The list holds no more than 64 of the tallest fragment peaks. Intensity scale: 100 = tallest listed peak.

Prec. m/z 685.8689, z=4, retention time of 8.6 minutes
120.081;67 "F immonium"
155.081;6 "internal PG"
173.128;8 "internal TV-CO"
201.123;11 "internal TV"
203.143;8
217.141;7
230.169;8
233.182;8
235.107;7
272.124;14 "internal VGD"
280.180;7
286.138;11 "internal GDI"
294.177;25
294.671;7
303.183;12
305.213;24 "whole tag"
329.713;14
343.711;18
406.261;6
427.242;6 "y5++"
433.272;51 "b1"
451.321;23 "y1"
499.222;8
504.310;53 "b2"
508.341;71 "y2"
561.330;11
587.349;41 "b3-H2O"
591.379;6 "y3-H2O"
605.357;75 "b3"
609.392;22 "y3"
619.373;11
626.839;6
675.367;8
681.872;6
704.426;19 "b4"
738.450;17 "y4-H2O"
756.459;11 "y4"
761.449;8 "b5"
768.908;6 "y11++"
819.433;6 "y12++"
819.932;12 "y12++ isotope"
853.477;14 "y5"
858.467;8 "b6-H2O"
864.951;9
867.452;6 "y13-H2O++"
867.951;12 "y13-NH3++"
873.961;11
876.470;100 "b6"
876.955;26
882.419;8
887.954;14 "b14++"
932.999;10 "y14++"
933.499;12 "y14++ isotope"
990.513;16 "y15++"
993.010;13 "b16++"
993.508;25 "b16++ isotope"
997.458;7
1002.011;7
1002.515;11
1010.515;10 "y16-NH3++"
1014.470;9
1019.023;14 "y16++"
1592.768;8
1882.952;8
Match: [TMTpro]-QATVGDINTERPGMLD[Dehydrated]FTGK[TMTpro], probability 85%
PTMs: a TMTpro tag on the N-terminus, dehydration on D16 and a TMTpro tag on K20
Molecular formula: C107[13C]14H196N28[15N]4O37S
Monoisotopic mass: 2739.4511 Da
Precursor error: -1.7 ppm
Explained intensity: 75%
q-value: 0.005
From protein: Acyl-CoA-binding protein (DBI, P07108)
Precursor neutral mass: 2739.446 Da

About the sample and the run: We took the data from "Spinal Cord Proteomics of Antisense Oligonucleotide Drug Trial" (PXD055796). The sample originates from Homo sapiens. Enzyme: trypsin. The instrument in this experiment was Orbitrap Astral; ions were fragmented by HCD.